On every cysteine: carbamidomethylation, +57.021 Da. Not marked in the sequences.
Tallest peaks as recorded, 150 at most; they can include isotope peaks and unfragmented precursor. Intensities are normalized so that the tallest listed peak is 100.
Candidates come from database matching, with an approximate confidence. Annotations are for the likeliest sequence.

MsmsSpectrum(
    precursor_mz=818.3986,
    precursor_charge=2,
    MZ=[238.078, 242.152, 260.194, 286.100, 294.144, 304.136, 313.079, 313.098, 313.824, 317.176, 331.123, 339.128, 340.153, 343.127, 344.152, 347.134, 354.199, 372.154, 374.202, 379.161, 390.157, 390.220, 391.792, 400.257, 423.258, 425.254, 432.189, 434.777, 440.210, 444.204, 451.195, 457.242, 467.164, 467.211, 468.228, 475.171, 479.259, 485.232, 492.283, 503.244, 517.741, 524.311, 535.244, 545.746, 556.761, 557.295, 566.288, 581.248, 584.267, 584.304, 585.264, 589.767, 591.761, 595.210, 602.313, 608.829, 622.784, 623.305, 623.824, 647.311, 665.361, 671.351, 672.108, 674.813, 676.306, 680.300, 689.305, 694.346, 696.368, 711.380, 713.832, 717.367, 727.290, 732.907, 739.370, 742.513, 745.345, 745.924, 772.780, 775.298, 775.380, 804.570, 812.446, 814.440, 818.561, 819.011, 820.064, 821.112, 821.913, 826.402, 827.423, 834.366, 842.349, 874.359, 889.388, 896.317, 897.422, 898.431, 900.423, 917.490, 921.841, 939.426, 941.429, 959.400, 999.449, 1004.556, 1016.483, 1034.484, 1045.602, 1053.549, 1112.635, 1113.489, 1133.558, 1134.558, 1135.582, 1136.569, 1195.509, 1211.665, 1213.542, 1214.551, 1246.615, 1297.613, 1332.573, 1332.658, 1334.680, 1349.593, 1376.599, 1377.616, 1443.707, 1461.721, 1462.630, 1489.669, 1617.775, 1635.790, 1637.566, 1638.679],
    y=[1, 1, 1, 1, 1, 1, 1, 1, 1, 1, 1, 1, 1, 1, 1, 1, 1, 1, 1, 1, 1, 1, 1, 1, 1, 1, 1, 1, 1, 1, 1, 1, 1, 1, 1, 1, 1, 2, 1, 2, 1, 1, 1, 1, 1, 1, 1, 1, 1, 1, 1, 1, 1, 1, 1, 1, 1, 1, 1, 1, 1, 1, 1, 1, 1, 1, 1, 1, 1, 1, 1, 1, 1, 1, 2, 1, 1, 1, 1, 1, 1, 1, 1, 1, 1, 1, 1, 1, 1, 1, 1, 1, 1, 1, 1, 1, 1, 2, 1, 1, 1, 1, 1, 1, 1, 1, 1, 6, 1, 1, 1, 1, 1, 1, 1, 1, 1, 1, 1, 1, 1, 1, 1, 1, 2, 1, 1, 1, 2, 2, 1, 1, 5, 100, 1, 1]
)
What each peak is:
- y8, 897.422
- y9 +H, 1034.484
- y9²⁺, 517.741
- y10 +V, 1133.558
- y11²⁺ +L, 623.824
- y13 +QS, 1461.721
- b4, 390.157
- b5 +L, 503.244
- b6 +V, 602.313
- b7 +H, 739.370
- b8 +S, 826.402
- b9 +D, 941.429
- y8-H2O²⁺, 440.210
- y9-H2O, 1016.483
- y13-H2O, 1443.707
- b3-NH3, 286.100
- b4-H2O, 372.154
- b5-H2O, 485.232
- b6-H2O, 584.304
- a7, 711.380
- precursor, 1635.790
- y10 isotope, 1134.558
What it could be:
* SSQSLVHSDGKTYLN [strong, 90%]
Molecular formula: C69H110N20O26
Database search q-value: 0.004
Peptide ends: one end was not made by the enzyme
Residues the ladder does not order: Q3-S4, G10-N15

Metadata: This sample is of Rattus norvegicus origin. Conditions of this sample: material: mesenteric artery; extract: anti-acetylated tubulin immunoprecipitation, trypsin and Glu-C digest. The peptides come from proteins digested with trypsin. Note that the instrument was timsTOF Pro. Note that fragments of known charge are reported as if singly charged.